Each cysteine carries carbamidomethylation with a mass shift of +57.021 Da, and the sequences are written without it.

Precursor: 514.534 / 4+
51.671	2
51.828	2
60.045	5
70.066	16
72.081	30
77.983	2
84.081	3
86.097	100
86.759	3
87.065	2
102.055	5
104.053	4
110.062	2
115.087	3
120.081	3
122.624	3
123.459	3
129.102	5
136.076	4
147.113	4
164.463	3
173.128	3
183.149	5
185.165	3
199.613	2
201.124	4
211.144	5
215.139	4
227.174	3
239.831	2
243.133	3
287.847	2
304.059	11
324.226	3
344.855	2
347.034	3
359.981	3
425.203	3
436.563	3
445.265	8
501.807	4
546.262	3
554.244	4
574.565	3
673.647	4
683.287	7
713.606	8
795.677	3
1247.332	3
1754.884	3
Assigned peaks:
- y1 +K, 147.11
- y3 +YD, 425.20
- y4 +E, 554.24
- y5 +E, 683.29
- b8 2+, 445.27
- b9 2+ +L, 501.81
- y1-H2O, 129.10
- internal VT-CO, 173.13
- internal PL-CO, 183.15
- internal VT, 201.12
- internal PL, 211.14
- internal TI, 215.14
- internal LL, 227.17
- internal LE, 243.13
- internal PLL, 324.23
- imm S, 60.05
- imm P, 70.07
- imm V, 72.08
- imm K-NH3, 84.08
- imm L/I, 86.10
- imm E, 102.06
- imm Y, 136.08
Sequence: KHNVTIVPLLGSLEEYDK
Confidence in the match: 90%
Runners-up: none
Calculated monoisotopic mass: 2054.1048 Da
Explained intensity: 72%
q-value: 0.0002
Protein match: NAD dependent epimerase/dehydratase (CNAG_02673, J9VN50)
Location: 54-71
Order not fixed by the main ion series: K1-P8, L10-L13, Y16-D17

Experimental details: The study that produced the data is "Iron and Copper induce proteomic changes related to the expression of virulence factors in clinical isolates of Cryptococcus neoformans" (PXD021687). Species: Cryptococcus neoformans VNI. Sample conditions: strain: clinical isolate 2807 (VNI); material: cytoplasmic protein extract of yeast cells; medium: minimal medium. enzyme=trypsin. Spectra from Q Exactive HF.